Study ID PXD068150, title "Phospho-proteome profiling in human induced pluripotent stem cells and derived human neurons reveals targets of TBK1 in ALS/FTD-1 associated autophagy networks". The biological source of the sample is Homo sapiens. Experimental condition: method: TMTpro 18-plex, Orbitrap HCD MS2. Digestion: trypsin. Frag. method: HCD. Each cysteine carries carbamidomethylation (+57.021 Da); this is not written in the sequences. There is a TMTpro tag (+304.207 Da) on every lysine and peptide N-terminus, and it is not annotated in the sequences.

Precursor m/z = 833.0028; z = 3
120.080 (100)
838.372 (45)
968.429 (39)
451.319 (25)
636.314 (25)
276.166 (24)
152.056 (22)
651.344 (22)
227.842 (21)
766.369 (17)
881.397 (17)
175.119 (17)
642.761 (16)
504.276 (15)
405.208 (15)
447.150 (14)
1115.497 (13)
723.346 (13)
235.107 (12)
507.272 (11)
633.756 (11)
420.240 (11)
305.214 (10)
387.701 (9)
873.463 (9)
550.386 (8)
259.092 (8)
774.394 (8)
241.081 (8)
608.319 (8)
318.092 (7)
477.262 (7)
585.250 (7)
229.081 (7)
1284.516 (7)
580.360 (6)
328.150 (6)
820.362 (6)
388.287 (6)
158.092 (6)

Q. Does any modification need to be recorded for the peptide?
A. Yes. Modification list: phosphorylation on S7.

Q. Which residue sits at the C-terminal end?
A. Arginine, written R.

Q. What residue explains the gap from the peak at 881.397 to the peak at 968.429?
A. The observed gap, 87.032, agrees with the residue mass of serine (S), 87.032.

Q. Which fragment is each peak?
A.
- 120.080: Imm-F
- 158.092: y(1)-NH3
- 175.119: y(1)
- 235.107: internal FS
- 276.166: y(2)
- 305.214: tag ion
- 318.092: internal SDD
- 405.208: y(3)
- 420.240: b(1)
- 504.276: y(4)
- 507.272: b(2)
- 608.319: a(3)
- 636.314: b(3)
- 651.344: y(5)
- 723.346: b(4)
- 766.369: y(6)
- 820.362: b(5)-H2O
- 838.372: b(5)
- 881.397: y(7)
- 968.429: y(8)
- 1115.497: y(9)
- 1284.516: b(9)-H3PO4

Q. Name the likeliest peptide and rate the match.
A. DSESDFS(+79.97)DDFSDDFVETR
Est. probability: 99%

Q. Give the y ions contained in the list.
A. y1, y2, y3, y4, y5, y6, y7, y8 and y9.

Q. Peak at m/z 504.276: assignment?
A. The peak at m/z 504.276 is assigned to y(4), which represents the last 4 residues (VETR), charge 1+.

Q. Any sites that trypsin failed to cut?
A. No site was missed.

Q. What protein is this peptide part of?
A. Remodeling and spacing factor 1 (RSF1, Q96T23), residues 1186 to 1203.